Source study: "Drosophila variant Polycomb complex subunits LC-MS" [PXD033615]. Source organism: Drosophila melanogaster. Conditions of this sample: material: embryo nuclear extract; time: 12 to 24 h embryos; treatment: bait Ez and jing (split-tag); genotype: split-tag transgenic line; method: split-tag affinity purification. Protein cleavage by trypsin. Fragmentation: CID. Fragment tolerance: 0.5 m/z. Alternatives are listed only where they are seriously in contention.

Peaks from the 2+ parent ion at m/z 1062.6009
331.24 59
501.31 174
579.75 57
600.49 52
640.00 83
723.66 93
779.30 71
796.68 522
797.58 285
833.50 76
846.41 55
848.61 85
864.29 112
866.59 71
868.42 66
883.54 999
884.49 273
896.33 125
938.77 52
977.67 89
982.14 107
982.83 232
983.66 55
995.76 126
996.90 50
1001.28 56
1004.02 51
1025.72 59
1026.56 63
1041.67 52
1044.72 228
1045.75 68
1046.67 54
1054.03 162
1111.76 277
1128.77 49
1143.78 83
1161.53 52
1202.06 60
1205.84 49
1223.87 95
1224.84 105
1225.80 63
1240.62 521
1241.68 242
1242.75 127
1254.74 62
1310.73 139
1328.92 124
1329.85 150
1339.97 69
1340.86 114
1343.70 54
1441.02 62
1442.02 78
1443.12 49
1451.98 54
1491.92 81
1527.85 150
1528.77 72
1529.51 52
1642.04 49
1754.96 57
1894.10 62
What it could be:
1. QELLLSTVEEVSPVVGIVGR (0.99)
Calculated mass: 2123.1838 Da
Mass error: +1.6 ppm
Backbone bonds with an ion: 9 of 19
Neutral mass: 2123.187 Da
Order not fixed by the main ion series: Q1-L5, S6-V8, P13-V14, G16-I17, V18-R20
Peak identities: 331.24 y3; 501.31 y5; 600.49 y6; 796.68 y8; 797.58 y8 isotope; 883.54 y9; 982.83 y10; 983.66 y10 isotope; 995.76 b9-H2O; 996.90 b9-H2O isotope; 1111.76 y11; 1224.84 b11-NH3; 1225.80 b11-NH3 isotope; 1240.62 y12; 1310.73 b12-H2O; 1328.92 b12; 1527.85 y15; 1528.77 y15 isotope